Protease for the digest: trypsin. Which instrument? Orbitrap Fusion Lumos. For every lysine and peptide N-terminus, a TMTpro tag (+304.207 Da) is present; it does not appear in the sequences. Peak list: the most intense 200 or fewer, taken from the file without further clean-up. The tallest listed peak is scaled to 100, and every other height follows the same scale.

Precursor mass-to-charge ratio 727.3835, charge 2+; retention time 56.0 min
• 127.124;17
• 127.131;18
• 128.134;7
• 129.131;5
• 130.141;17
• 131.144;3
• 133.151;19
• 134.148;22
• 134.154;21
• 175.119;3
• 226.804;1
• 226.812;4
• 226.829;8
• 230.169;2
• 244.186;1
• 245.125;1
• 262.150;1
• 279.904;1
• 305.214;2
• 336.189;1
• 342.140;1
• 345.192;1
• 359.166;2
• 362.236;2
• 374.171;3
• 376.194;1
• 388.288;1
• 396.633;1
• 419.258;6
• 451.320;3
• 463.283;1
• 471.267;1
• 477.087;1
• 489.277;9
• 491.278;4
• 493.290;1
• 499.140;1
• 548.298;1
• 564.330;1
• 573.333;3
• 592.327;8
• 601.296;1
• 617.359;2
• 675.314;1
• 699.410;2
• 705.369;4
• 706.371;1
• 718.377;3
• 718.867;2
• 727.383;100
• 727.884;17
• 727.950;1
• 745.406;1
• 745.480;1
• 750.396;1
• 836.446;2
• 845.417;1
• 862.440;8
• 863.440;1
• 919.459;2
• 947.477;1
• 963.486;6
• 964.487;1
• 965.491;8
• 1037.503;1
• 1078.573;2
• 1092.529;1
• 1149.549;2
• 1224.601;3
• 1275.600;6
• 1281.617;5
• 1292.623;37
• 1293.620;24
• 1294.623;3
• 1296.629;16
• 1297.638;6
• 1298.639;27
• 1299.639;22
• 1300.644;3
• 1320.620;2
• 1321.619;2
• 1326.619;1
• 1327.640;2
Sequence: GETPFEINSR
Chance of being right: 0.99
Molecular formula: C57[13C]7H101N15[15N]2O21
Monoisotopic mass: 1452.7533 Da
Backbone bonds with an ion: 8 of 9
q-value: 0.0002
Neutral mass: 1452.752 Da
Order not shown by the fragments: P4-F5
Ions assigned: 175.119: y1, 262.150: y2, 376.194: y3, 489.277: y4, 862.440: y7, 963.486: y8, 1092.529: y9, 362.236: b1, 491.278: b2, 592.327: b3, 836.446: b5, 965.491: b6, 1078.573: b7, 245.125: y2-NH3, 359.166: y3-NH3, 471.267: y4-H2O, 601.296: y5-NH3, 845.417: y7-NH3, 947.477: b6-H2O, 463.283: a2, 564.330: a3, 718.377: precursor-H2O++, 718.867: precursor-NH3++, 727.383: precursor++, 374.171: internal PFE, 305.214: intact tag, 127.124: reporter, 127.131: reporter, 128.134: reporter, 129.131: reporter, 130.141: reporter, 131.144: reporter, 133.151: reporter, 134.148: reporter, 134.154: reporter, 727.884: precursor++ isotope, 863.440: y7 isotope, 964.487: y8 isotope